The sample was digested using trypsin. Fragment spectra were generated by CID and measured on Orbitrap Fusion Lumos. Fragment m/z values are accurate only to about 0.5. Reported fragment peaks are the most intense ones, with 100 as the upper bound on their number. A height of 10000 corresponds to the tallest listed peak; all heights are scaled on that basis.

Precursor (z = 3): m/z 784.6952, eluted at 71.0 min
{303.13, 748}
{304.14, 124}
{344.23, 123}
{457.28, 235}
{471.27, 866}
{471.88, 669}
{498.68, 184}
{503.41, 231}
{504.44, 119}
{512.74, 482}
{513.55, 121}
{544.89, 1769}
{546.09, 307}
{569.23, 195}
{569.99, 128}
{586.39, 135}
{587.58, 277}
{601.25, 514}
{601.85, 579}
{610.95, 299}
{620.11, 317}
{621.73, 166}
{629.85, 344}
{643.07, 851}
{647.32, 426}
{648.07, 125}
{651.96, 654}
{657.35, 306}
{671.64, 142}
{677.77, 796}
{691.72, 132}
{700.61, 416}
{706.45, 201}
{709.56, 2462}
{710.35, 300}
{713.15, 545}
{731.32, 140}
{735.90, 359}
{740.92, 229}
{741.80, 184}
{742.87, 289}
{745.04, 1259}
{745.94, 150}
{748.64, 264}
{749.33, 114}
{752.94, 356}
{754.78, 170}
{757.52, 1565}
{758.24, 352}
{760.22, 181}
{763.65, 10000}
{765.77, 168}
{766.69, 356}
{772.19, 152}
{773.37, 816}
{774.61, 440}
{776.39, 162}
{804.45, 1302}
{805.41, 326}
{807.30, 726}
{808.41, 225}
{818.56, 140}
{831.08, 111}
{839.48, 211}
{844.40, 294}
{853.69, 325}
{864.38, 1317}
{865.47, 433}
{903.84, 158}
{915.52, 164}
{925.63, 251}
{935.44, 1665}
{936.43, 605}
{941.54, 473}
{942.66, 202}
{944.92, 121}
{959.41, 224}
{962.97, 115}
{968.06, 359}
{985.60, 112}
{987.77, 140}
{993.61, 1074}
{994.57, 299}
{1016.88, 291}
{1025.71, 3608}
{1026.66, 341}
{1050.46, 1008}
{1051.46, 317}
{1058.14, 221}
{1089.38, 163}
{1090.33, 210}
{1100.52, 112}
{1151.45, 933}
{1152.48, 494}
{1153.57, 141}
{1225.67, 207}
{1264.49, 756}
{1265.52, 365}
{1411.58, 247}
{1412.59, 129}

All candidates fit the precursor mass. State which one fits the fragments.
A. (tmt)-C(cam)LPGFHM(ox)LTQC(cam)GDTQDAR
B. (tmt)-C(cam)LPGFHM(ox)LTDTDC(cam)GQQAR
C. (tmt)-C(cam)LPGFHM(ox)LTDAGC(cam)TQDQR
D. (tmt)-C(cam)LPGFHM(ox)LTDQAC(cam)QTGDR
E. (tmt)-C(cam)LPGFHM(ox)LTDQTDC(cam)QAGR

C, namely (tmt)-C(cam)LPGFHM(ox)LTDAGC(cam)TQDQR.

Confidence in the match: 99%
Annotated peaks: 303.13 (y2), 647.32 (y5), 807.30 (y6), 864.38 (y7), 935.44 (y8), 1050.46 (y9), 1151.45 (y10), 1264.49 (y11), 1411.58 (y12), 706.45 (y12++), 925.63 (y16++), 503.41 (b2), 657.35 (b4), 804.45 (b5), 941.54 (b6), 471.27 (b6++), 544.89 (b7++), 651.96 (b9++), 709.56 (b10++), 745.04 (b11++), 773.37 (b12++), 968.06 (b15++), 1025.71 (b16++), 643.07 (b9-H2O++), 805.41 (b5 isotope), 808.41 (y6 isotope), 865.47 (y7 isotope), 936.43 (y8 isotope), 942.66 (b6 isotope), 1051.46 (y9 isotope), 1152.48 (y10 isotope), 1265.52 (y11 isotope), 1412.59 (y12 isotope)